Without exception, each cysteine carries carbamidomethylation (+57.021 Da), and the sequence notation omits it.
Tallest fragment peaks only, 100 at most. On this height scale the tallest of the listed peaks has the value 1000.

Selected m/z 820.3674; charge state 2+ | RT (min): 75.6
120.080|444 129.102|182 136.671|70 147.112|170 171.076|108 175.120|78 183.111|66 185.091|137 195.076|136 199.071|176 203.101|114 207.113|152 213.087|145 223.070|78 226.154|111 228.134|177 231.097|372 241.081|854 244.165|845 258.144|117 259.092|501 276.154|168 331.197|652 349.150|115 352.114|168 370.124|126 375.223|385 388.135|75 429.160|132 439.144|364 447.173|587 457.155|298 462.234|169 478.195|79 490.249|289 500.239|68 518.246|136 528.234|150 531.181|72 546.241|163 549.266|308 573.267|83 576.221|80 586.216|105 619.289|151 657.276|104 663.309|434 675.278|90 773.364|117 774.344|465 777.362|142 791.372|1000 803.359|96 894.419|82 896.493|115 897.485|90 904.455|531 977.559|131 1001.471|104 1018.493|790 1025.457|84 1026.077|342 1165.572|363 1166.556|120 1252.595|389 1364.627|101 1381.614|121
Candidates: {"EEESFNIQNSMSPK": "99%"}
Modifications: none; Formula: C68H106N18O27S; Calculated mass: 1638.7196 Da; Precursor mass error: +0.4 ppm; Share of listed intensity explained: 63%; Bonds covered: 12 of 13; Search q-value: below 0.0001; Protein match: Chondroitin sulfate proteoglycan 5 (Cspg5, Q71M36); Residues: 532-545; Measured neutral mass: 1638.720 Da
Peak annotations:
147.112	y_1
244.165	y_2
331.197	y_3
462.234	y_4
549.266	y_5
663.309	y_6
791.372	y_7
904.455	y_8
1018.493	y_9
1165.572	y_10
1252.595	y_11
259.092	b_2
388.135	b_3
129.102	y_1-H2O
226.154	y_2-H2O
773.364	y_7-H2O
774.344	y_7-NH3
1001.471	y_9-NH3
1364.627	y_12-NH3
241.081	b_2-H2O
370.124	b_3-H2O
457.155	b_4-H2O
231.097	a_2
185.091	internal SP
228.134	internal NI
349.150	internal SFN
478.195	internal ESFN
120.080	imm. F

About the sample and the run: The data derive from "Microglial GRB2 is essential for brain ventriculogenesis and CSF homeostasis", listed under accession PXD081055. In terms of species, the sample is from Mus musculus. Digestion protease: trypsin. The spectra come from Q Exactive Plus, and fragmentation was by HCD.